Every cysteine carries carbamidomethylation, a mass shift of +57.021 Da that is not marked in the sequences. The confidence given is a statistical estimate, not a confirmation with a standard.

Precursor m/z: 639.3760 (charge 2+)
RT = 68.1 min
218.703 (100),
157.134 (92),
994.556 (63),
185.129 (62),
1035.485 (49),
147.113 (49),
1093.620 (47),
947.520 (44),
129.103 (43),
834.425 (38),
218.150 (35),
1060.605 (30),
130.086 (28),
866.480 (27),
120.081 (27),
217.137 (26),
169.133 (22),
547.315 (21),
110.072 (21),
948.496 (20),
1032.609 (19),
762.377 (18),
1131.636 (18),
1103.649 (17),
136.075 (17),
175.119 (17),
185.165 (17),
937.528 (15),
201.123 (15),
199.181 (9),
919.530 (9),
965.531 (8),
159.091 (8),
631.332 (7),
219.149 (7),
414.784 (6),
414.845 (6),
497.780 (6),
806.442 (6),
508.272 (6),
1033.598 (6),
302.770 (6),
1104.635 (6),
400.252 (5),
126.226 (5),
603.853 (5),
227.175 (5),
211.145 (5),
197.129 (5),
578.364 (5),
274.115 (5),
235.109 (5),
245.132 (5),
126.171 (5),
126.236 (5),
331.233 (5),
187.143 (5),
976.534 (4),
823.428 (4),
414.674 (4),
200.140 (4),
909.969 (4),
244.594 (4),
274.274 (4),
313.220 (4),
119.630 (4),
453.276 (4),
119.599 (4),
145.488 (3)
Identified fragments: 147.113 y1, 218.150 y2, 331.233 y3, 866.480 y8, 937.528 y9, 994.556 y10, 497.780 y10++, 1093.620 y11, 547.315 y11++, 603.853 y12++, 185.129 b2, 834.425 b9, 947.520 b10, 1060.605 b11, 1131.636 b12, 129.103 y1-H2O, 130.086 y1-NH3, 200.140 y2-H2O, 201.123 y2-NH3, 313.220 y3-H2O, 919.530 y9-H2O, 976.534 y10-H2O, 157.134 a2, 806.442 a9, 1032.609 a11, 1103.649 a12, 199.181 int(IL-CO), 227.175 int(IL)
Proposed sequence: AIVGASLAEILAK, carrying a sodium ion in place of a proton (+21.982 Da) at an undetermined site (probable)
Source protein: Large ribosomal subunit protein eL24 (RpL24, Q9VJY6); Location: 81-93

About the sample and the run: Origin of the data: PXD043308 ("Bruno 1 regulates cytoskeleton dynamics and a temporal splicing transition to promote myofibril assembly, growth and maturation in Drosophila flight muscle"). The sample comes from Drosophila melanogaster. Conditions of this sample: material: flight muscle. The digest was prepared with trypsin. The fragmentation method was HCD, and the measurements were made on Q Exactive HF.